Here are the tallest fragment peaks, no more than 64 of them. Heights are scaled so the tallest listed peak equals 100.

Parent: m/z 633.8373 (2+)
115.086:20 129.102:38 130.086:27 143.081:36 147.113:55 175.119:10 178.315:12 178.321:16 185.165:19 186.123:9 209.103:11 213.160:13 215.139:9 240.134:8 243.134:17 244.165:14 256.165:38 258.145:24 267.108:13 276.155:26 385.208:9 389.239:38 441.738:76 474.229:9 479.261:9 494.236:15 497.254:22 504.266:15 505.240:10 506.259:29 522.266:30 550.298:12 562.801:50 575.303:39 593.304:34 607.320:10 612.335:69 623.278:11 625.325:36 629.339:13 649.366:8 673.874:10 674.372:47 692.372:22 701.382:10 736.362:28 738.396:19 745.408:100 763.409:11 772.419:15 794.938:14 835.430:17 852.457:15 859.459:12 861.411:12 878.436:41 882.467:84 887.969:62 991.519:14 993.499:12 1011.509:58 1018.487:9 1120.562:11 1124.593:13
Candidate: (carb)-VIEHAVADLEK 85%
Modified residues: carbamylation on the N-terminus
Monoisotopic mass: 1265.6616 Da
Precursor mass error: -1.2 ppm
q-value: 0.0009
Observed mass: 1265.660 Da
Peak assignments:
115.086 20 a1
129.102 38 y1-H2O
130.086 27 y1-NH3
143.081 36 b1
147.113 55 y1
175.119 10 none
178.315 12 none
178.321 16 none
185.165 19 none
186.123 9 none
209.103 11 internal HA
213.160 13 none
215.139 9 internal IE-CO
240.134 8 none
243.134 17 internal IE
244.165 14 none
256.165 38 b2
258.145 24 y2-H2O
267.108 13 internal EH
276.155 26 y2
385.208 9 b3
389.239 38 y3
441.738 76 y8++
474.229 9 none
479.261 9 none
494.236 15 none
497.254 22 y9-H2O++
504.266 15 y4
505.240 10 none
506.259 29 y9++
522.266 30 b4
550.298 12 none
562.801 50 y10++
575.303 39 y5
593.304 34 b5
607.320 10 none
612.335 69 none
623.278 11 none
625.325 36 prec-NH3++
629.339 13 none
649.366 8 none
673.874 10 none
674.372 47 y6
692.372 22 b6
701.382 10 none
736.362 28 none
738.396 19 none
745.408 100 y7
763.409 11 b7
772.419 15 none
794.938 14 none
835.430 17 none
852.457 15 none
859.459 12 none
861.411 12 none
878.436 41 b8
882.467 84 y8
887.969 62 none
991.519 14 b9
993.499 12 y9-H2O
1011.509 58 y9
1018.487 9 none
1120.562 11 b10
1124.593 13 y10

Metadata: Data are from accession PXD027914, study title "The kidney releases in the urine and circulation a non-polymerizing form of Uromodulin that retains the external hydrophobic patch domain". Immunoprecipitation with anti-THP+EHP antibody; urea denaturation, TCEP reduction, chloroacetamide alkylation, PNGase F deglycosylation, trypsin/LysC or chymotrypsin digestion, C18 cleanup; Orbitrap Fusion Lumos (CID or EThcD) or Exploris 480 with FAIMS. Experimental condition: organism: Homo sapiens; method: Orbitrap Fusion Lumos, trypsin digest, EThcD. The peptides result from digestion with trypsin. These are HCD spectra.